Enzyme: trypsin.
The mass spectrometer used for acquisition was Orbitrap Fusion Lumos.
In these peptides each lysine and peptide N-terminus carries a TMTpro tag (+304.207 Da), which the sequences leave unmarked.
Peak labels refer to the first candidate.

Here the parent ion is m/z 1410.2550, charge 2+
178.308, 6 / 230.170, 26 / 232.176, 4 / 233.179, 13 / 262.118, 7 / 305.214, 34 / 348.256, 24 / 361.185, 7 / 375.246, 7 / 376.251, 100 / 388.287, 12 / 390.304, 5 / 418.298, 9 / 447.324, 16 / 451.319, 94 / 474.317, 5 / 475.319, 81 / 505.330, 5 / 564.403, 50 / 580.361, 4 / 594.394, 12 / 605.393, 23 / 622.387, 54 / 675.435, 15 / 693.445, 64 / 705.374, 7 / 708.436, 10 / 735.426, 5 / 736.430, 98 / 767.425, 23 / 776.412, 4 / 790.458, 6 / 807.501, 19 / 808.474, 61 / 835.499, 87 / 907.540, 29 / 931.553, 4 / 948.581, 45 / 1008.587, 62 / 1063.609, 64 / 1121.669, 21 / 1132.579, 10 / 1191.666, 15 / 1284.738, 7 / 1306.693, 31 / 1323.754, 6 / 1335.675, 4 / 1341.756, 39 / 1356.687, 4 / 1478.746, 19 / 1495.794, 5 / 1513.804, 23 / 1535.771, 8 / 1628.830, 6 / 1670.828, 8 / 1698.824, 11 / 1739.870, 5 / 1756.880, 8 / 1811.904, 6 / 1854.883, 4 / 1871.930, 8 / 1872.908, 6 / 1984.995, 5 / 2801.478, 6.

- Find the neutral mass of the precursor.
  The m/z less the proton mass (1.00728), all multiplied by 2, is 2818.495 Da.

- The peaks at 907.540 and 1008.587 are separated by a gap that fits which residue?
  Observed 101.047, residue mass 101.048, matched to threonine (T).

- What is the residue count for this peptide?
  The peptide is 20 residues long.

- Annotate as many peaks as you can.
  {"FN internal": 262.118, "whole tag": 305.214, "a1": 348.256, "VFN internal": 361.185, "b1": 376.251, "a2": 447.324, "y1": 451.319, "b2": 475.319, "y2": 564.403, "a3": 594.394, "b3": 622.387, "y3-H2O": 675.435, "y3": 693.445, "a4": 708.436, "b4": 736.430, "y4-H2O": 790.458, "a5": 807.501, "y4": 808.474, "b5": 835.499, "y5": 907.540, "b6-NH3": 931.553, "b6": 948.581, "y6": 1008.587, "b7": 1063.609, "y7": 1121.669, "b8": 1191.666, "y8": 1284.738, "b9": 1306.693, "y9-H2O": 1323.754, "y9": 1341.756, "b11": 1478.746, "y11-H2O": 1495.794, "y11": 1513.804, "b12": 1535.771, "y12": 1628.830, "a13": 1670.828, "b13": 1698.824, "y13-NH3": 1739.870, "y13": 1756.880, "b14": 1811.904, "y14-NH3": 1854.883, "y14": 1871.930, "y15": 1984.995}

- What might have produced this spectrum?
  AVFNVLDQN(deam)GDGYITVDELK - very strong, 99%